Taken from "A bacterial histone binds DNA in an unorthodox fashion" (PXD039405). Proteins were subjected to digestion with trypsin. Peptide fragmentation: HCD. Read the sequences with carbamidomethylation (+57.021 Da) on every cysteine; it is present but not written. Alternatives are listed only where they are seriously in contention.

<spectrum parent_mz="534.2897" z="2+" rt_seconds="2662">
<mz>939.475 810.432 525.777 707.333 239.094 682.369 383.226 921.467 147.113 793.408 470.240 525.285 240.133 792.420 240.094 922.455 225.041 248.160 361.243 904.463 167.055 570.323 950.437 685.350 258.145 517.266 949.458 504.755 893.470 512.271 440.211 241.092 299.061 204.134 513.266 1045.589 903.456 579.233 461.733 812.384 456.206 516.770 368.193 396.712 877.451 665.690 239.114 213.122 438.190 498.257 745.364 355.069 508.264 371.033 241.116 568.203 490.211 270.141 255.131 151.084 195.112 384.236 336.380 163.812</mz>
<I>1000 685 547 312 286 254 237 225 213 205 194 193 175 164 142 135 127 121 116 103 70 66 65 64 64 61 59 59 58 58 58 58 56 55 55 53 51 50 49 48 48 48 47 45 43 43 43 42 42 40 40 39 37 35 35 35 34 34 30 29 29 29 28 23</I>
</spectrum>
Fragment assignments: 147.113 y1; 240.133 b2-H2O; 241.116 b2-NH3; 248.160 y2; 258.145 b2; 361.243 y3; 368.193 b3-H2O; 396.712 y7-H2O++; 440.211 b4-NH3; 461.733 y8-NH3++; 470.240 y8++; 498.257 y4; 525.285 prec-H2O++; 525.777 prec-NH3++; 570.323 b5; 682.369 y6; 707.333 b6; 792.420 y7-H2O; 793.408 y7-NH3; 810.432 y7; 893.470 a8; 903.456 b8-H2O; 921.467 b8; 922.455 y8-NH3; 939.475 y8
Assignment: KEQALDITK and a sodium ion in place of a proton (+21.982 Da), position not fixed by the fragments
Confidence: about even
Alternatives: KEQALDLTK with a sodium ion in place of a proton (+21.982 Da); the site is not settled (about even)
Neutral mass: 1066.565 Da